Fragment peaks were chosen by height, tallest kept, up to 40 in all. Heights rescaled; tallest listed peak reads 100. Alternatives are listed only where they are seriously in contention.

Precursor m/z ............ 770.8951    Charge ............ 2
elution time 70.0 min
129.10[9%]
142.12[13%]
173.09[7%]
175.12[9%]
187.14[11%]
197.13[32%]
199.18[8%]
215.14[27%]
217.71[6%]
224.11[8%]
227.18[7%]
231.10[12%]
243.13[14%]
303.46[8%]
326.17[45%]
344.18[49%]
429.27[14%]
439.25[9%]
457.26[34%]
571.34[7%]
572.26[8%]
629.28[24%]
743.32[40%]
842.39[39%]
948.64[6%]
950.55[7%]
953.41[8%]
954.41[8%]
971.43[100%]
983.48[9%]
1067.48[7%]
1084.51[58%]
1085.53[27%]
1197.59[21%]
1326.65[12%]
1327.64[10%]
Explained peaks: 971.43 -> y8 | 1084.51 -> y9 | 344.18 -> b3 | 326.17 -> b3-H2O | 743.32 -> y6 | 842.39 -> y7 | 457.26 -> b4 | 197.13 -> b2-H2O | 215.14 -> b2 | 629.28 -> y5 | 1197.59 -> y10 | 243.13 -> internal EL | 429.27 -> a4 | 1326.65 -> y11 | 231.10 -> internal TE | 187.14 -> a2 | 175.12 -> y1 | 439.25 -> b4-H2O | 199.18 -> internal LI-CO | 572.26 -> y4 | 954.41 -> y8-NH3 | 953.41 -> y8-H2O | 227.18 -> internal LI | 1067.48 -> y9-NH3
Proposed peptide: LTELIEVNGMHER
Assignment confidence: 0.99
Error: +2.7 ppm | Matched intensity: 84% | Bonds covered: 9 of 12 | From protein: Cytokinin riboside 5'-monophosphate phosphoribohydrolase (BATR1942_15220, A0ABM5M1N2) | Precursor neutral mass: 1539.776 Da

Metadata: Derived from Bacillus atrophaeus ATCC 9372. Experimental condition: strain: ATCC 9372; material: spores; extract: SDS-PAGE single band, trypsin digest. Digestion was done with trypsin. Note that the instrument was Q Exactive HF.